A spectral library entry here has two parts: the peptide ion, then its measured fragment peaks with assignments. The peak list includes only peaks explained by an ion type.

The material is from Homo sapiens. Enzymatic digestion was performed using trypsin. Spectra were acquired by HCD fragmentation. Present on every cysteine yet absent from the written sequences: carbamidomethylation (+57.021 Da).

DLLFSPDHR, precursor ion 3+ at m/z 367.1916
(110.072;3) "imm H"
(120.082;37) "imm F"
(156.593;2) "y2++"
(158.093;1) "y1-NH3"
(175.120;13) "y1"
(201.124;100) "a2"
(207.114;12) "int(FS-CO)"
(213.088;2) "int(PD)"
(229.119;17) "b2"
(233.166;31) "int(LF-CO)"
(235.108;8) "int(FS)"
(253.628;2) "y4-H2O++"
(261.161;12) "int(LF)"
(262.634;28) "y4++"
(282.111;2) "int(SPD-H2O)"
(294.168;3) "y2-H2O"
(295.151;2) "y2-NH3"
(297.145;6) "y5-H2O++"
(300.121;2) "int(SPD)"
(306.150;16) "y5++"
(312.179;67) "y2"
(348.195;2) "int(LFS)"
(370.680;3) "y6-H2O++"
(379.685;4) "y6++"
(410.179;1) "y3-NH3"
(427.207;8) "y3"
(436.229;2) "y7++"
(506.253;2) "y4-H2O"
(507.233;2) "y4-NH3"
(524.260;32) "y4"
(593.281;2) "y5-H2O"
(594.272;2) "y5-NH3"
(611.292;41) "y5"
(740.349;1) "y6-H2O"
(758.360;12) "y6"
ID confidence: confident

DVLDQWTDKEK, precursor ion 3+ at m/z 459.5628
(101.071;7) "imm Q"
(129.102;6) "y1-H2O"
(130.086;3) "y1-NH3"
(147.113;5) "y1"
(159.092;5) "imm W"
(187.108;100) "a2"
(201.124;6) "int(LD-CO)"
(215.103;14) "b2"
(229.119;6) "int(LD)"
(244.092;6) "int(DQ)"
(244.129;1) "int(DK)"
(258.144;1) "y2-H2O"
(276.157;1) "y2"
(357.176;4) "int(LDQ)"
(404.250;4) "y3"
(430.174;1) "int(DQW)"
(467.734;6) "y7++"
(474.220;1) "int(TDKE)"
(519.277;4) "y4"
(525.248;9) "y8++"
(581.792;11) "y9++"
(620.325;11) "y5"
(789.380;1) "y6-NH3"
(806.404;15) "y6"
(917.440;4) "y7-NH3"
(934.460;3) "y7"
(1049.493;5) "y8"
ID confidence: confident